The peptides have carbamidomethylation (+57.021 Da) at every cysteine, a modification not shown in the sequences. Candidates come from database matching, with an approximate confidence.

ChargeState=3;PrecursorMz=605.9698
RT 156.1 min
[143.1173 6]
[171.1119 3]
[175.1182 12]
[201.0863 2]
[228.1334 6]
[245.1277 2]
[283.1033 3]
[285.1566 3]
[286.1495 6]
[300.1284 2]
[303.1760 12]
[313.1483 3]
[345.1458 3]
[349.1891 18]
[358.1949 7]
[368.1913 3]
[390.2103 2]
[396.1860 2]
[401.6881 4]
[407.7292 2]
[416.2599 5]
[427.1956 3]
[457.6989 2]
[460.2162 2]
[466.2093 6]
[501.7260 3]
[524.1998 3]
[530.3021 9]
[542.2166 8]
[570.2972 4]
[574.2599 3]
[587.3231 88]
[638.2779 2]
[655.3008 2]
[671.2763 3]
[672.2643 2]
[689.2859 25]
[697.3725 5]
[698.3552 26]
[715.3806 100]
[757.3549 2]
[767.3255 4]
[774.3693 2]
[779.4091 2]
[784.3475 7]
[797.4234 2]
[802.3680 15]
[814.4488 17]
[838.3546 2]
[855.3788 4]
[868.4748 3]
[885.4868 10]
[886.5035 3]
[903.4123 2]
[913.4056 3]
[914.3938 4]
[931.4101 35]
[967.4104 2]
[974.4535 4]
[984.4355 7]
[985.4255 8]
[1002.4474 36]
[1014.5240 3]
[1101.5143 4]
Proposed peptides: {"FPSQNDLEAVQGNIQR": "fairly confident"}
PTMs: none
Chemical formula: C77H122N24O27
Calculated monoisotopic mass: 1814.8911 Da
Cleavages seen: 13 of 15
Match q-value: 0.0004
Measured neutral mass: 1814.888 Da
Order not shown by the fragments: F1-P2, S3-Q4
Interpreted peaks:
m/z 143.12: internal AV-CO
m/z 171.11: internal AV
m/z 175.12: y1
m/z 201.09: internal EA
m/z 228.13: internal VQ
m/z 245.13: b2
m/z 285.16: internal VQG
m/z 286.15: y2-NH3
m/z 300.13: internal QGN
m/z 303.18: y2
m/z 313.15: internal PSQ
m/z 358.19: y6++
m/z 407.73: y7++
m/z 416.26: y3
m/z 460.22: b4
m/z 530.30: y4
m/z 542.22: internal PSQND
m/z 570.30: y5-NH3
m/z 574.26: b5
m/z 587.32: y5
m/z 655.30: internal PSQNDL
m/z 671.28: b6-H2O
m/z 672.26: b6-NH3
m/z 689.29: b6
m/z 698.36: y6-NH3
m/z 715.38: y6
m/z 774.37: a7
m/z 797.42: y7-NH3
m/z 802.37: b7
m/z 814.45: y7
m/z 885.49: y8
m/z 903.41: a8
m/z 913.41: b8-H2O
m/z 931.41: b8
m/z 974.45: a9
m/z 984.44: b9-H2O
m/z 985.43: b9-NH3
m/z 1002.45: b9
m/z 1014.52: y9
m/z 1101.51: b10

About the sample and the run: Enzyme used for proteolysis: trypsin. The measurements used Q Exactive as the mass spectrometer and HCD for fragmentation.